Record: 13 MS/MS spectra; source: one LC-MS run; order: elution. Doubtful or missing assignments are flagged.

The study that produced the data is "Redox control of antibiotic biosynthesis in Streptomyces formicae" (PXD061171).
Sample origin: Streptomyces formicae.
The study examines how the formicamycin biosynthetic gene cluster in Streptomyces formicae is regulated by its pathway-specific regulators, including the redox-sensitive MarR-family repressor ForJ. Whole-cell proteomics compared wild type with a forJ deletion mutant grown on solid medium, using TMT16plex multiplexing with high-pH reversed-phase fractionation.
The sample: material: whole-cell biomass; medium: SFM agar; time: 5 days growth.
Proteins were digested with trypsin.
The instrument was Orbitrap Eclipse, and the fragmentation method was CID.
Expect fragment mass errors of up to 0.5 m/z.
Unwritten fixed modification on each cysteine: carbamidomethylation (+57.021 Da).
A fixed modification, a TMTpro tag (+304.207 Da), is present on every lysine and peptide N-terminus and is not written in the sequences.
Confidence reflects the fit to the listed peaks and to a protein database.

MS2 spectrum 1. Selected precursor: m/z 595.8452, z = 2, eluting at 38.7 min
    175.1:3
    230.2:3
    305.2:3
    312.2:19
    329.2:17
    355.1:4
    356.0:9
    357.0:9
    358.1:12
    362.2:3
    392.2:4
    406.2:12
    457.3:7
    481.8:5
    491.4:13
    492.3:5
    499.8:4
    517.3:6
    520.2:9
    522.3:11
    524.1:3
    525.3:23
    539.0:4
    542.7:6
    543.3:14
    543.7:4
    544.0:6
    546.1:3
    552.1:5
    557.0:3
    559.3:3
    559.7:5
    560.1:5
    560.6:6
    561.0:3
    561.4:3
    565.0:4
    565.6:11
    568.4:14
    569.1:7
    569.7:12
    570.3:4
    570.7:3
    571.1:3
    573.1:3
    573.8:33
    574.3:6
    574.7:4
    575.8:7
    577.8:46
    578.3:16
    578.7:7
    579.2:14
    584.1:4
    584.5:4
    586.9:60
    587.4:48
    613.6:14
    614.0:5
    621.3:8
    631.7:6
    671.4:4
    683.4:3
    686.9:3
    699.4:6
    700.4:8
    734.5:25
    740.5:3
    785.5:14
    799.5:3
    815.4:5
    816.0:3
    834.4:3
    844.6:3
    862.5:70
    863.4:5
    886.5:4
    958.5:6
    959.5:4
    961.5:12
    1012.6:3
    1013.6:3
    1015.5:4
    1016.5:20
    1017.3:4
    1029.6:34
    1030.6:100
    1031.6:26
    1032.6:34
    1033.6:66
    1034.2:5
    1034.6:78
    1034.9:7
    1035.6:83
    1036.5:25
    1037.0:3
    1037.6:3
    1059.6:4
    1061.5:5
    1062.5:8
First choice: TNTIQPGR
Estimated probability: 99%
Intensity explained: 21%
Organism: Streptomyces formicae
Termini: one end was not made by the enzyme
Residues the ladder does not order: P6-G7
Peaks accounted for:
mz,ion
175.1,y(1)
329.2,y(3)
457.3,y(4)
671.4,y(6)
785.5,y(7)
406.2,b(1)
520.2,b(2)
621.3,b(3)
734.5,b(4)
862.5,b(5)
1016.5,b(7)
312.2,y(3)-NH3
586.9,prec-H2O^2
863.4,b(5) iso1

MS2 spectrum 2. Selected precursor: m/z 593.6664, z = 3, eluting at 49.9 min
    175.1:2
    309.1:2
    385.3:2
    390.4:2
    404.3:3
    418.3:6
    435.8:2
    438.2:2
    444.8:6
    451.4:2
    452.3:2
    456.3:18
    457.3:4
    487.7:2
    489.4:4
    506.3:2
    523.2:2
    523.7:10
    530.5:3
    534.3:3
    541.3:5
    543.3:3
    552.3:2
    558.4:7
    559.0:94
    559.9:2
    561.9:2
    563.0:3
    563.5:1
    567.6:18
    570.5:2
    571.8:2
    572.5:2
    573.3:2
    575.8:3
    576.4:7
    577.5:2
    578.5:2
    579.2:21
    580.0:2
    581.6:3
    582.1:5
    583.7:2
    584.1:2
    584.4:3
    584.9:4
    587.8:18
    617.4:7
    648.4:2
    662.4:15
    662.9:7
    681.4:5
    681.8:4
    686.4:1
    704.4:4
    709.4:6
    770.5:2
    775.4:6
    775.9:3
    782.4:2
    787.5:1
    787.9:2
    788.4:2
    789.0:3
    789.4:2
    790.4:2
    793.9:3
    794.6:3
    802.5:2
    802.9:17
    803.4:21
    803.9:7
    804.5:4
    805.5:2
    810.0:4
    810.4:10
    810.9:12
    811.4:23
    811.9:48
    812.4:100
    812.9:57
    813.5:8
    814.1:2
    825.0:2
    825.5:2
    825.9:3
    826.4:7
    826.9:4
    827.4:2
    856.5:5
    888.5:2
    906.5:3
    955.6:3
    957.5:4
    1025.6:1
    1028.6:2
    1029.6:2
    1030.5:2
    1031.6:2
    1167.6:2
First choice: IAQSTTFNRPPSR
Estimated probability: 90%
Intensity explained: 15%
Organism: Streptomyces formicae
Termini: one end was not made by the enzyme
Residues the ladder does not order: F7-N8, P10-S12
Peaks accounted for:
mz,ion
456.3,y(4)
582.1,y(10)^2
681.4,y(12)^2
418.3,b(1)
489.4,b(2)
617.4,b(3)
704.4,b(4)
906.5,b(6)
584.4,b(8)^2
662.4,b(9)^2
803.4,b(12)^2
587.8,prec-H2O^3
457.3,y(4) iso1

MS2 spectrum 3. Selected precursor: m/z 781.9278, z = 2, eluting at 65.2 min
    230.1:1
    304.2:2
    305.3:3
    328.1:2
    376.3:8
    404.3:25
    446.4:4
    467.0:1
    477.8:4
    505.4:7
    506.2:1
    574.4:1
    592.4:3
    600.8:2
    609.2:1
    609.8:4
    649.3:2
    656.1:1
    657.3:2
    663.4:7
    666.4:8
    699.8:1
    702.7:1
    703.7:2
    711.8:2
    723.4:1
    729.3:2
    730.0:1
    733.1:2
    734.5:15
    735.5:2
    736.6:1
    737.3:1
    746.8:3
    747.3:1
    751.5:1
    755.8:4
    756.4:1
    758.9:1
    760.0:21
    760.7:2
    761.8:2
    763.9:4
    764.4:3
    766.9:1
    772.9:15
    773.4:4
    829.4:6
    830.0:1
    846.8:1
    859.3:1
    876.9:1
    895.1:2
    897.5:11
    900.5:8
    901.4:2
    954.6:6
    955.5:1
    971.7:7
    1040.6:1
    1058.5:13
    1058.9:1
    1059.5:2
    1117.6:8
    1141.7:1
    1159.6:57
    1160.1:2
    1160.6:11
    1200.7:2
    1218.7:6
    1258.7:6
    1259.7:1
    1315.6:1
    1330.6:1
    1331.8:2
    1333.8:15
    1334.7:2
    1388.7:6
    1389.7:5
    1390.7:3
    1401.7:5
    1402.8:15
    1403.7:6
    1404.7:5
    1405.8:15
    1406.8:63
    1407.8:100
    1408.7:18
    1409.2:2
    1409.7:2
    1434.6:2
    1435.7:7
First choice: VTSAAYGYTLGR
Estimated probability: 99%
Intensity explained: 38%
Organism: Streptomyces formicae
Termini: one end was not made by the enzyme
Residues the ladder does not order: none
Peaks accounted for:
mz,ion
446.4,y(4)
666.4,y(6)
829.4,y(7)
900.5,y(8)
971.7,y(9)
1058.5,y(10)
1159.6,y(11)
404.3,b(1)
505.4,b(2)
592.4,b(3)
663.4,b(4)
734.5,b(5)
897.5,b(6)
954.6,b(7)
1117.6,b(8)
1218.7,b(9)
1331.8,b(10)
1388.7,b(11)
376.3,a(1)
772.9,prec-H2O^2
506.2,b(2) iso1
735.5,b(5) iso1
901.4,y(8) iso1
955.5,b(7) iso1
1389.7,b(11) iso1

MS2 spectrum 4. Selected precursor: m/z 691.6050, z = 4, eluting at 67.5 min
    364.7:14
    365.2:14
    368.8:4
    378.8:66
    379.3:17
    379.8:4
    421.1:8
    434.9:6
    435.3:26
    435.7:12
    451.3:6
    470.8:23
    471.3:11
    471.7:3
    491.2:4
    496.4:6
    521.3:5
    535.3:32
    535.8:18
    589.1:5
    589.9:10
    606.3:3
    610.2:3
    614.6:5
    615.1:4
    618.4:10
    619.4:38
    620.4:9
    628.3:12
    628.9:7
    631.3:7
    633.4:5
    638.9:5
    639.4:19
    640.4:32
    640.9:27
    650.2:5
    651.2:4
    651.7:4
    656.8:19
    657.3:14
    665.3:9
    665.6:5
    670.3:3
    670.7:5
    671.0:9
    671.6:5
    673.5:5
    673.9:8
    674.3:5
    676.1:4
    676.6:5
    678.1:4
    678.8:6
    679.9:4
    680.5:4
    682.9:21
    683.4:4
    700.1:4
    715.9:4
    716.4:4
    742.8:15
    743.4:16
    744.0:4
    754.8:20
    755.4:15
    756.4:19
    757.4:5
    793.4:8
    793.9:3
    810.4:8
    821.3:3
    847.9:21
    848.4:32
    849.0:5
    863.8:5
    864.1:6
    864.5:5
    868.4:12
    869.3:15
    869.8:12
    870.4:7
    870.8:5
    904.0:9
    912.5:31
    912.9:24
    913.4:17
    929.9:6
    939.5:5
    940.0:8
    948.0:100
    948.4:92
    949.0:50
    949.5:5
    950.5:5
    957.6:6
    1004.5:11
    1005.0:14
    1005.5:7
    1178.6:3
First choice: WQHIAEWNDTPETDKER
Estimated probability: 99%
Intensity explained: 37%
Organism: Streptomyces formicae
Termini: one end was not made by the enzyme
Residues the ladder does not order: N8-D9, P11-R17
Peaks accounted for:
mz,ion
1178.6,y(7)
589.9,y(7)^2
640.4,y(8)^2
754.8,y(10)^2
847.9,y(11)^2
912.5,y(12)^2
948.0,y(13)^2
1004.5,y(14)^2
491.2,b(1)
619.4,b(2)
756.4,b(3)
378.8,b(3)^2
435.3,b(4)^2
470.8,b(5)^2
535.3,b(6)^2
628.3,b(7)^2
742.8,b(9)^2
620.4,b(2) iso1
757.4,b(3) iso1

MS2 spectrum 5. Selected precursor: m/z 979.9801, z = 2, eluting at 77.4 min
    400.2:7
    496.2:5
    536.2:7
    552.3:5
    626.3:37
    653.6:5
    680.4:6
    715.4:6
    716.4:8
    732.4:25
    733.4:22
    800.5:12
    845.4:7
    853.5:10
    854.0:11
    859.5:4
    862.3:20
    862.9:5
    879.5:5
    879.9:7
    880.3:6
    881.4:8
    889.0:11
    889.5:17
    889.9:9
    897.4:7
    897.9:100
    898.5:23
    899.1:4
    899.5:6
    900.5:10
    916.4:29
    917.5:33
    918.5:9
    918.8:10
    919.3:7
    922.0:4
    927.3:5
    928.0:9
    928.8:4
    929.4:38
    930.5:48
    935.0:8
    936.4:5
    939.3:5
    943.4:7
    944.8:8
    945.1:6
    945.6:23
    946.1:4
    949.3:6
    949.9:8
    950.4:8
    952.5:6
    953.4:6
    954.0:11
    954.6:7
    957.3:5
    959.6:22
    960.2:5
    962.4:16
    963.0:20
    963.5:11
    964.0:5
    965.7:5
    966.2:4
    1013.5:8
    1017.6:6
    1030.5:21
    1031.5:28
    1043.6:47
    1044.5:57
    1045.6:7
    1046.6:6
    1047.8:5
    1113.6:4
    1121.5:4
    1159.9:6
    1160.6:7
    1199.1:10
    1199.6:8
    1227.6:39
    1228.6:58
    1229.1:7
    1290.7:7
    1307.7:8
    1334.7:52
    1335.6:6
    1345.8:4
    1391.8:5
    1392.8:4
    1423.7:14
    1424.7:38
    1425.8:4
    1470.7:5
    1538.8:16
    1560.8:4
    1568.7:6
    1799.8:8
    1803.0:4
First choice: GQYFENPSPVNGQAF
Estimated probability: 75%
Other candidates: something else 25%
Peaks accounted for:
mz,ion
536.2,y(5)
732.4,y(7)
916.4,y(9)
1030.5,y(10)
800.5,b(4)
929.4,b(5)
1043.6,b(6)
1227.6,b(8)
1423.7,b(10)
715.4,y(7)-NH3
898.5,y(9)-H2O
1013.5,y(10)-NH3
1307.7,b(9)-NH3

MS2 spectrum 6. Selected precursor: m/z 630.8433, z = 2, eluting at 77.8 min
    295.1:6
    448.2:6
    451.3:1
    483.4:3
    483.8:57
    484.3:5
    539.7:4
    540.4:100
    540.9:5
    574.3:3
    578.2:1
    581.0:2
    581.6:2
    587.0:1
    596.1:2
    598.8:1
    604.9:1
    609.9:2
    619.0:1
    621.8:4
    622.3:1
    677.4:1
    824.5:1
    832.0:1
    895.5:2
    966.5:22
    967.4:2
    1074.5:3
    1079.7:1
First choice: YIDQAALY
Estimated probability: 90%
Intensity explained: 16%
Organism: Streptomyces formicae
Termini: one end was not made by the enzyme
Residues the ladder does not order: Y1-Q4
Peaks accounted for:
mz,ion
295.1,y(2)
824.5,b(4)
895.5,b(5)
966.5,b(6)
1079.7,b(7)
621.8,prec-H2O^2
967.4,b(6) iso1

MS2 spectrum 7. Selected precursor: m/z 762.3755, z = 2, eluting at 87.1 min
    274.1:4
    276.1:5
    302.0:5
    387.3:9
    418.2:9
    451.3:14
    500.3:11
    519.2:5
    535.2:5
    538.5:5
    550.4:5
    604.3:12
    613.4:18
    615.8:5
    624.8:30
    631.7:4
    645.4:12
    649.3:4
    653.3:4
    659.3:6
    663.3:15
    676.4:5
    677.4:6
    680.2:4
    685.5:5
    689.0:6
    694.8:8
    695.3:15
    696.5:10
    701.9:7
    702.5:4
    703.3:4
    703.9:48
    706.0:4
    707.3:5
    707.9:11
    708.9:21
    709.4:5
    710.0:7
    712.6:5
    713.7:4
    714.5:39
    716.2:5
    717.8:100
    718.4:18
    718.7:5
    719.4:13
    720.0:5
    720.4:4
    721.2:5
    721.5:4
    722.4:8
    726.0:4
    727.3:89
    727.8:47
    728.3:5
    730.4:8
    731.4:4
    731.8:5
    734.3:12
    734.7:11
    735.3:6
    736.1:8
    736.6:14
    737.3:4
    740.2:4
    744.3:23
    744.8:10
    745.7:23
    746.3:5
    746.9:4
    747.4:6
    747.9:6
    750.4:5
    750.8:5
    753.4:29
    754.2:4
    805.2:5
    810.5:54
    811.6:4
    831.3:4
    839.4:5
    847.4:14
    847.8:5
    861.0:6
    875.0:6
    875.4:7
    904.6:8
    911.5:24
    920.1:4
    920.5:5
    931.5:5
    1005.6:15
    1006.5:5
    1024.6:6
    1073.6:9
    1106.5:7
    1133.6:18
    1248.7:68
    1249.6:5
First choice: LWDQGTQDWA
Estimated probability: 90%
Intensity explained: 19%
Organism: Streptomyces formicae
Termini: one end was not made by the enzyme
Residues the ladder does not order: W9-A10
Peaks accounted for:
mz,ion
276.1,y(2)
519.2,y(4)
677.4,y(6)
920.5,y(8)
1106.5,y(9)
418.2,b(1)
604.3,b(2)
719.4,b(3)
847.4,b(4)
904.6,b(5)
1005.6,b(6)
1133.6,b(7)
1248.7,b(8)
659.3,y(6)-H2O
753.4,prec-H2O^2
1006.5,b(6) iso1
1249.6,b(8) iso1

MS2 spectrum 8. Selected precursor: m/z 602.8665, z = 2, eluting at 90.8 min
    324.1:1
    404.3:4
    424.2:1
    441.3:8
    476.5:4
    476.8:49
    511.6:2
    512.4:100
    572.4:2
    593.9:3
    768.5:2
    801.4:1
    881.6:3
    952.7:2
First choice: VPVPALAAY
Estimated probability: 90%
Intensity explained: 9%
Organism: Streptomyces formicae
Termini: one end was not made by the enzyme
Residues the ladder does not order: P2-A5, A8-Y9
Peaks accounted for:
mz,ion
324.1,y(3)
404.3,b(1)
768.5,b(5)
881.6,b(6)
952.7,b(7)
572.4,a(3)
593.9,prec-H2O^2

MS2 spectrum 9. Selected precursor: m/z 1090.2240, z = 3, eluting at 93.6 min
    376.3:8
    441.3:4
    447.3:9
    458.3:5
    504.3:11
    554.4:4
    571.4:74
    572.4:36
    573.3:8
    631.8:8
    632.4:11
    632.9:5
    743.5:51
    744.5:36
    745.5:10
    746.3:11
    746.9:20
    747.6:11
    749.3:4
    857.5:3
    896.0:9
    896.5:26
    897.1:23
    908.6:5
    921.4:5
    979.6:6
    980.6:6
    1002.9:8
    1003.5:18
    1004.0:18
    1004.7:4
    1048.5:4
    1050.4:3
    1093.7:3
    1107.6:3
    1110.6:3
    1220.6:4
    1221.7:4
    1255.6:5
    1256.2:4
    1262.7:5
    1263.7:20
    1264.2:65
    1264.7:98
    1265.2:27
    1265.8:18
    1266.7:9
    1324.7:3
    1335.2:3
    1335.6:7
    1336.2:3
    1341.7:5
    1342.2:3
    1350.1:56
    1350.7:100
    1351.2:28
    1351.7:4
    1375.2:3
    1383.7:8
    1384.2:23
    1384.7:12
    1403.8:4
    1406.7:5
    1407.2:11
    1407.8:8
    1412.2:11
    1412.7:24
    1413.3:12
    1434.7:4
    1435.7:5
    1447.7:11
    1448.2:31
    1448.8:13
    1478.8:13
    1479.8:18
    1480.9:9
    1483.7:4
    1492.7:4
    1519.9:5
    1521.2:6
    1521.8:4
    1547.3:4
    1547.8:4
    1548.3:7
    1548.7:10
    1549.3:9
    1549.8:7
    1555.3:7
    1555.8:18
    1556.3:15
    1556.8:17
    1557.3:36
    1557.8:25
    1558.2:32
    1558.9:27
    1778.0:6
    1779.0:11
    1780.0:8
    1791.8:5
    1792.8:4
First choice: AAGPPPLAIGDVDLADNDRFTDGDLPWR
Estimated probability: 90%
Intensity explained: 32%
Organism: Streptomyces formicae
Termini: one end was not made by the enzyme
Residues the ladder does not order: P4-L7, I9-D11, V12-D13, L14-D16, N17-D18, R19-D22, G23-D24, P26-W27
Peaks accounted for:
mz,ion
458.3,y(3)
571.4,y(4)
743.5,y(6)
1262.7,y(10)
631.8,y(10)^2
746.3,y(12)^2
896.0,y(15)^2
1383.7,y(25)^2
376.3,b(1)
447.3,b(2)
504.3,b(3)
908.6,b(7)
979.6,b(8)
1264.7,b(11)
1478.8,b(13)
1778.0,b(16)
1004.0,b(18)^2
1263.7,b(22)^2
1350.1,b(24)^2
1547.8,b(27)^2
441.3,y(3)-NH3
572.4,y(4) iso1

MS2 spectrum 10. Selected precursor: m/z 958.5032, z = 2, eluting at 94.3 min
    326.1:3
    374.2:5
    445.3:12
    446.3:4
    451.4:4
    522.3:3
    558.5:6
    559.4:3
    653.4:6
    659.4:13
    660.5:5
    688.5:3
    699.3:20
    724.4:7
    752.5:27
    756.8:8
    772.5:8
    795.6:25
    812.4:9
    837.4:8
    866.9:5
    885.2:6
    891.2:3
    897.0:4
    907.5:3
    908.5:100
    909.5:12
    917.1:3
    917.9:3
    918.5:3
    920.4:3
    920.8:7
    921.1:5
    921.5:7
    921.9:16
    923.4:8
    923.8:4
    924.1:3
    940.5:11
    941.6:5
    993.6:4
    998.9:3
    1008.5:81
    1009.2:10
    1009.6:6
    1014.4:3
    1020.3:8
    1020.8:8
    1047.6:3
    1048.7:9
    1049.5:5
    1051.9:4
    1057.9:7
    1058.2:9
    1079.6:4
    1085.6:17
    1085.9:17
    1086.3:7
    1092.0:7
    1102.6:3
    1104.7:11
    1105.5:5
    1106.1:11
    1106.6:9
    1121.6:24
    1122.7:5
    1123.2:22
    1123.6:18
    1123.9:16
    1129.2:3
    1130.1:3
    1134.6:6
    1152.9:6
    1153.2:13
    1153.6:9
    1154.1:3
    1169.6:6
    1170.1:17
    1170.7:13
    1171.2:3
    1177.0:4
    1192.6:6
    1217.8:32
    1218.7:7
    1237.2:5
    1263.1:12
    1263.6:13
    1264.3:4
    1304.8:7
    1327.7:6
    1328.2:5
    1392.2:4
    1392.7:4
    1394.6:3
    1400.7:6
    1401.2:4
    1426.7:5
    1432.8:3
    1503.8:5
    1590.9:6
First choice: GGAYAALPVISQASCF
Estimated probability: 99%
Intensity explained: 41%
Organism: Streptomyces formicae
Termini: one end was not made by the enzyme
Residues the ladder does not order: G1-A3, P8-V9, C15-F16
Peaks accounted for:
mz,ion
326.1,y(2)
699.3,y(6)
812.4,y(7)
1008.5,y(9)
1121.6,y(10)
1192.6,y(11)
1263.6,y(12)
1426.7,y(13)
653.4,b(4)
724.4,b(5)
795.6,b(6)
908.5,b(7)
1104.7,b(9)
1217.8,b(10)
1304.8,b(11)
1432.8,b(12)
1503.8,b(13)
1590.9,b(14)
909.5,b(7) iso1
1105.5,b(9) iso1
1122.7,y(10) iso1
1218.7,b(10) iso1

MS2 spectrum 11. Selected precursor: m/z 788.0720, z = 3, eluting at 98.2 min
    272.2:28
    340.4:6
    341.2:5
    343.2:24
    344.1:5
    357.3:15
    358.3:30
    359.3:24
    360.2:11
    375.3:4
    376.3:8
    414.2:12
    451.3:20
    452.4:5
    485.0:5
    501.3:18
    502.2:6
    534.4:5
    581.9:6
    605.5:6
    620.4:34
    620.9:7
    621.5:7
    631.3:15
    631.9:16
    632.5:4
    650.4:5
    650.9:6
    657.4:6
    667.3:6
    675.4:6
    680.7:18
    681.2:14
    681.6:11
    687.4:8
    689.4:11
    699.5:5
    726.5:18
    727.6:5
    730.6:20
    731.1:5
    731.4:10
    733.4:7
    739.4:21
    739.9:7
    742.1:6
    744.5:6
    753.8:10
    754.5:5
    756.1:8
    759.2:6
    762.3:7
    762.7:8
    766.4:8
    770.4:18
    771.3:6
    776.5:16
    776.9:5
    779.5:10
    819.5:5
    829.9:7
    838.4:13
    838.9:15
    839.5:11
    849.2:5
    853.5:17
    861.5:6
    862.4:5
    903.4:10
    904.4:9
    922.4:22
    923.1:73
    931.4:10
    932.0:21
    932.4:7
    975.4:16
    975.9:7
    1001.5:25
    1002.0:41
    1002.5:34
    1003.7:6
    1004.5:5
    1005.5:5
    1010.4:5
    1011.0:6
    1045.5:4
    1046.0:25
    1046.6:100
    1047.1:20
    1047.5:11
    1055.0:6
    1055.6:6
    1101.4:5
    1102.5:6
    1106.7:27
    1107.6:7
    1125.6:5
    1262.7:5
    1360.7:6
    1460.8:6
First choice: ALADGEWDVVVDTWSAAPR
Estimated probability: 90%
Intensity explained: 31%
Organism: Streptomyces formicae
Termini: one end was not made by the enzyme
Residues the ladder does not order: L2-D4, G5-E6, W7-V9, D12-T13, P18-R19
Peaks accounted for:
mz,ion
272.2,y(2)
343.2,y(3)
414.2,y(4)
501.3,y(5)
687.4,y(6)
903.4,y(8)
1002.5,y(9)
376.3,b(1)
675.4,b(4)
861.5,b(6)
631.3,b(9)^2
1360.7,b(10)
680.7,b(10)^2
730.6,b(11)^2
838.9,b(13)^2
932.0,b(14)^2
975.4,b(15)^2
1046.0,b(17)^2
770.4,y(7)-H2O
657.4,b(4)-H2O
922.4,b(14)-H2O^2
1002.0,b(16)-H2O^2
502.2,y(5) iso1
771.3,y(7)-H2O iso1

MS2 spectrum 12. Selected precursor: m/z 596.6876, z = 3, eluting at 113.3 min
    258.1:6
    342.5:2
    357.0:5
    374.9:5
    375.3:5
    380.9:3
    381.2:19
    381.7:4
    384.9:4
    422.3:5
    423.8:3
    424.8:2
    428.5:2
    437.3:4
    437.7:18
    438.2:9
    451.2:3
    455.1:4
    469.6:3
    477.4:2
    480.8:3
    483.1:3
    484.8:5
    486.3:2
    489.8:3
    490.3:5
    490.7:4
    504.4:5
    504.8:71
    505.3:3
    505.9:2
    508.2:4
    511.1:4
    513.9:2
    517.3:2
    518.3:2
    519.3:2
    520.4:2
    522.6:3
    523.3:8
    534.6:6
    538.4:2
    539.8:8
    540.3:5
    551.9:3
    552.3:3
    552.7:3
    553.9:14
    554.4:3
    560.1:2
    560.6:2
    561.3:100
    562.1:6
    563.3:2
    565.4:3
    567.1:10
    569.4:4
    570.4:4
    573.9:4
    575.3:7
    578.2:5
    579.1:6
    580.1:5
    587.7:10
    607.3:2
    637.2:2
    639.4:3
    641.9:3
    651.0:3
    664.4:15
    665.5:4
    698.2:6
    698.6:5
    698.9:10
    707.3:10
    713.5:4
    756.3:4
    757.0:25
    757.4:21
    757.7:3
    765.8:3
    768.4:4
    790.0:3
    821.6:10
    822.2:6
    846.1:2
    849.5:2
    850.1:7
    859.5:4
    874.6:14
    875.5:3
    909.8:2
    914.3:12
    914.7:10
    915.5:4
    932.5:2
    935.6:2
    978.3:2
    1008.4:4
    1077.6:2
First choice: LVFPIPELSIVEGA
Estimated probability: 90%
Intensity explained: 14%
Organism: Streptomyces formicae
Termini: one end was not made by the enzyme
Residues the ladder does not order: L1-V2, P4-I5, P6-L8, S9-I10, G13-A14
Peaks accounted for:
mz,ion
375.3,y(4)
575.3,y(6)
517.3,b(2)
664.4,b(3)
874.6,b(5)
707.3,b(10)^2
757.0,b(11)^2
821.6,b(12)^2
665.5,b(3) iso1
875.5,b(5) iso1

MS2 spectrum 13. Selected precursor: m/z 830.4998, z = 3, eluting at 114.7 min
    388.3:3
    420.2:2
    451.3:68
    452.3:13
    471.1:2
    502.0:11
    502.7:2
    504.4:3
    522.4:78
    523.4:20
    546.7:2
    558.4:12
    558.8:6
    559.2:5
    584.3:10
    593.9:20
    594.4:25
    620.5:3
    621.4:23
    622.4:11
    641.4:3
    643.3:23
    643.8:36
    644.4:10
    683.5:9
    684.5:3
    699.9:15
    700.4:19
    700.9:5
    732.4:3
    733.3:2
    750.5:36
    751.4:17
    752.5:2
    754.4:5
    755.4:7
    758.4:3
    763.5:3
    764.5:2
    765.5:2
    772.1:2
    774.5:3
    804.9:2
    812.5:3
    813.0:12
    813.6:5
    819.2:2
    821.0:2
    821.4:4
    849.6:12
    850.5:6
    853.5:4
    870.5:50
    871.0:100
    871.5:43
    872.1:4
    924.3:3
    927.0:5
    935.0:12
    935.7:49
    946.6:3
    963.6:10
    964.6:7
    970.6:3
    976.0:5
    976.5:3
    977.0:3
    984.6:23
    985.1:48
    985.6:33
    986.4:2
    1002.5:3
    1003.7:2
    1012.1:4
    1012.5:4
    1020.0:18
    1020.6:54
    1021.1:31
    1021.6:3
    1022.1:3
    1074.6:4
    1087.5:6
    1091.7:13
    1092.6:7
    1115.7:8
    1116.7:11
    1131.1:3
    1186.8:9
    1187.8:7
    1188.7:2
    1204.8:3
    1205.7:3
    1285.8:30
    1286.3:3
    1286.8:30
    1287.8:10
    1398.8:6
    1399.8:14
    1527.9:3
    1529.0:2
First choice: AVLVEDAIAVLQNVEVAK
Estimated probability: 99%
Intensity explained: 53%
Organism: Streptomyces formicae
Termini: one end was not made by the enzyme
Residues the ladder does not order: A1-A7
Peaks accounted for:
mz,ion
451.3,y(1)
522.4,y(2)
621.4,y(3)
750.5,y(4)
849.6,y(5)
963.6,y(6)
1091.7,y(7)
1204.8,y(8)
1002.5,b(7)
502.0,b(7)^2
1115.7,b(8)
558.4,b(8)^2
1186.8,b(9)
593.9,b(9)^2
1285.8,b(10)
643.8,b(10)^2
1398.8,b(11)
700.4,b(11)^2
821.0,b(13)^2
871.0,b(14)^2
935.0,b(15)^2
1020.6,b(17)^2
504.4,y(2)-H2O
1074.6,y(7)-NH3
984.6,b(7)-H2O or b(16)^2
452.3,y(1) iso1
523.4,y(2) iso1
622.4,y(3) iso1
751.4,y(4) iso1
850.5,y(5) iso1
964.6,y(6) iso1
1003.7,b(7) iso1
1092.6,y(7) iso1
1205.7,y(8) iso1